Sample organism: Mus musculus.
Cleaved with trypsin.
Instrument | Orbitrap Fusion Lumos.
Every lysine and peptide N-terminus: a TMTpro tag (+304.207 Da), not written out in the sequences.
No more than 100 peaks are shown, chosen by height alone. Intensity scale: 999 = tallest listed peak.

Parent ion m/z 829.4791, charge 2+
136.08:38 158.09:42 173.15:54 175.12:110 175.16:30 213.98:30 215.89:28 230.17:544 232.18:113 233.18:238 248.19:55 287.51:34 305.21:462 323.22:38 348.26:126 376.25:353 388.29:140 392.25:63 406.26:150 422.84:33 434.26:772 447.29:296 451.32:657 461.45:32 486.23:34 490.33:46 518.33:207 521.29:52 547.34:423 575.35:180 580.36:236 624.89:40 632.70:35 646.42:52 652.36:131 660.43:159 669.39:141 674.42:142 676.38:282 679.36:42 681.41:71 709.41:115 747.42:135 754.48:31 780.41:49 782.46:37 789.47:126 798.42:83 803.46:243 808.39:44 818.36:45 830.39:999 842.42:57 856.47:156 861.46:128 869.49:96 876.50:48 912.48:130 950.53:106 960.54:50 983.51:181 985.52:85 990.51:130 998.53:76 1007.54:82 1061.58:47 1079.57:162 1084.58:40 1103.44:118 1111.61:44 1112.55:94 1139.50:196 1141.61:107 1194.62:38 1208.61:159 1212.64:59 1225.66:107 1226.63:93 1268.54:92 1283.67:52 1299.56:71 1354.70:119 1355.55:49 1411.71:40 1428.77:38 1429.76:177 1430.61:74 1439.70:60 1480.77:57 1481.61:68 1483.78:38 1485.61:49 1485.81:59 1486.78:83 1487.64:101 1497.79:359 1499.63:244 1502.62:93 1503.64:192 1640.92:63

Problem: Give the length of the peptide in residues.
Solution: Number of residues: 9.

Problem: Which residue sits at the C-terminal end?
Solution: That is lysine (K).

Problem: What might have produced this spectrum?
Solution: {"ELIESTTEK": 0.99}

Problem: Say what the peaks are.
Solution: 451.32 y1, 580.36 y2, 681.41 y3, 782.46 y4, 869.49 y5, 998.53 y6, 1111.61 y7, 434.26 b1, 547.34 b2, 660.43 b3, 789.47 b4, 876.50 b5, 406.26 a1, 305.21 cleaved tag

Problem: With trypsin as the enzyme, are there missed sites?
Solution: No, none.

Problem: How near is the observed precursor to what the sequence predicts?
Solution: Theoretical m/z 829.4788; mass error +0.3 ppm.

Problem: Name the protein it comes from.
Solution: Protein mono-ADP-ribosyltransferase PARP14 (Parp14, Q2EMV9), residues 449 to 457.